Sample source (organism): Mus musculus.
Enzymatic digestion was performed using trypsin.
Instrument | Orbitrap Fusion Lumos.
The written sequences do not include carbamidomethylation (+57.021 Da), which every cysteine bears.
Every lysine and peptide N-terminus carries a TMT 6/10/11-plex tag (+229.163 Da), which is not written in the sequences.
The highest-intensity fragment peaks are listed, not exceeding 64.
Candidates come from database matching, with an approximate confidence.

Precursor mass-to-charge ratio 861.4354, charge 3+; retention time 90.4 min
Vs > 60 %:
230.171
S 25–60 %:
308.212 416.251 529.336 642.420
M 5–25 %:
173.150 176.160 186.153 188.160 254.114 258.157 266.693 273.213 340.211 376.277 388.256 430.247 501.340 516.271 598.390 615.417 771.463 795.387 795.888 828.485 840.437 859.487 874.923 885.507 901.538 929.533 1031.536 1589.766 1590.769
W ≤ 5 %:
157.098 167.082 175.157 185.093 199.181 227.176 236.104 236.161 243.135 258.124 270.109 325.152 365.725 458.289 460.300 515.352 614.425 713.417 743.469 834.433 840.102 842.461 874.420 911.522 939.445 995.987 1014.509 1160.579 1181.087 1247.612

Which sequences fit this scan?
WLLEGTPSSASEGDEDM[Oxidation]RK - near certain

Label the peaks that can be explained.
{"230.171": "intact tag", "266.693": "y2++", "308.212": "y3-CH4SO++", "340.211": "y3++", "376.277": "y1", "388.256": "a1", "416.251": "b1", "501.340": "a2", "515.352": "y2-NH3", "529.336": "b2", "614.425": "a3", "615.417": "y3-CH4SO", "642.420": "b3", "743.469": "a4", "771.463": "b4", "828.485": "b5", "840.102": "precursor-CH4SO+++", "859.487": "y5-CH4SO", "901.538": "a6", "911.522": "b6-H2O", "929.533": "b6", "1031.536": "y7-CH4SO", "1160.579": "y8-CH4SO", "1247.612": "y9-CH4SO", "1589.766": "y13-CH4SO", "1590.769": "y13-CH4SO M+1"}

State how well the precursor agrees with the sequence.
That is an error of +4.2 ppm, since the calculated m/z is 861.4318.

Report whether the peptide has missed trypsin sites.
1; cleavage was missed after R18.

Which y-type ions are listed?
y1, y2 and y3.

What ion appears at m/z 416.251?
That peak, m/z 416.251, is b1: the first residue (W), charge 1+.